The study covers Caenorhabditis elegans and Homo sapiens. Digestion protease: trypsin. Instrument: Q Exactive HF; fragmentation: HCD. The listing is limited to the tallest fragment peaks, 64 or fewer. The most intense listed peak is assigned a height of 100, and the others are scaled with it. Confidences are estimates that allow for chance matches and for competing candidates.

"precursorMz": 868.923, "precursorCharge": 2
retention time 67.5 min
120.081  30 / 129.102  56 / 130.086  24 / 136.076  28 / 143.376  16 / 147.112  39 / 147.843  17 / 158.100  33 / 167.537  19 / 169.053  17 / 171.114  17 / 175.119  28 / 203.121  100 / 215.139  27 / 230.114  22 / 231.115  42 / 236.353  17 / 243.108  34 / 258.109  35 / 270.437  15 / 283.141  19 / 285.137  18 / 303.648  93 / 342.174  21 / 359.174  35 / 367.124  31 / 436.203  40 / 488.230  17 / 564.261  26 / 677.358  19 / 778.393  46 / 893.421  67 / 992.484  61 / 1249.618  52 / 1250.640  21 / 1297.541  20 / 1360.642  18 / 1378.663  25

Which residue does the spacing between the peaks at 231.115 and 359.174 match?
Gap: 128.059 | Match: glutamine (Q) | Residue mass: 128.059

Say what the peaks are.
y1 147.11 | y4 436.20 | y5 564.26 | y7 778.39 | y8 893.42 | y9 992.48 | y12 1249.62 | y13 1378.66 | b2 231.12 | b3 359.17 | y1-H2O 129.10 | y1-NH3 130.09 | y9-NH3(2+) 488.23 | a2 203.12 | internal TL 215.14 | internal QE-CO 230.11 | internal QE 258.11

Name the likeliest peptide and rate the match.
MVQEGSLVDTLQSSDK - very high

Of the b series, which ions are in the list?
b2 and b3.